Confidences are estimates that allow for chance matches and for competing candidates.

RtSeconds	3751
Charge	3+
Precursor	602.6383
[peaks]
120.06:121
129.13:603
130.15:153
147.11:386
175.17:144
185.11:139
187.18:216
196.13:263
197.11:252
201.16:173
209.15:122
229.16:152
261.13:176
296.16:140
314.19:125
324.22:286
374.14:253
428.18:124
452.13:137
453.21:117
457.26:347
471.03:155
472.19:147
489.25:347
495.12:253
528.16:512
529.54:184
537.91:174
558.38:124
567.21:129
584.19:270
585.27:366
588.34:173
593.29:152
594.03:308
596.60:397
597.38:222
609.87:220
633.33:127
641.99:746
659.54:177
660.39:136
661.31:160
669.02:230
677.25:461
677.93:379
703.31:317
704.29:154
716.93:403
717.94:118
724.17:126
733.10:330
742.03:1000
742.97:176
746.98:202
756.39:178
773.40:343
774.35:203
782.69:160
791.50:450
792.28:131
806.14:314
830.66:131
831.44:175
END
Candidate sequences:
1) (pyro)-QLVEAHEQGKDVDLNK: very high, 99%
Modifications: cyclisation to pyroglutamate on the N-terminus; Chemical formula: C77H124N22O28; Theoretical neutral mass: 1804.8955 Da; Source protein: Elongator complex protein 3 (Elp3, Q9CZX0); Taxon: Mus musculus
Fragment assignments: 129.13 y_1-H2O; 147.11 y_1; 261.13 y_2; 296.16 a_3; 324.22 b_3; 374.14 y_3; 489.25 y_4; 528.16 y_14³⁺; 588.34 y_5; 596.60 p-H2O³⁺; 609.87 b_11²⁺; 641.99 y_11²⁺; 659.54 b_12²⁺; 661.31 b_6; 677.25 y_12²⁺; 703.31 y_6; 704.29 y_6 13C; 716.93 b_13²⁺; 742.03 y_13²⁺; 773.40 b_14²⁺; 791.50 y_14²⁺; 830.66 b_15²⁺; 831.44 y_7

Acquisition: The sample analysed here came from Mus musculus. Recorded for this sample: material: foetal testis; time: embryonic day 16.5; genotype: Spocd1 HA-tagged (Spocd1HA/+); treatment: benzonase; extract: anti-HA immunoprecipitation. Proteins were subjected to digestion with trypsin. Which instrument and fragmentation? Orbitrap Fusion Lumos and HCD. Fragment masses are of low resolution, good to about 0.5 m/z.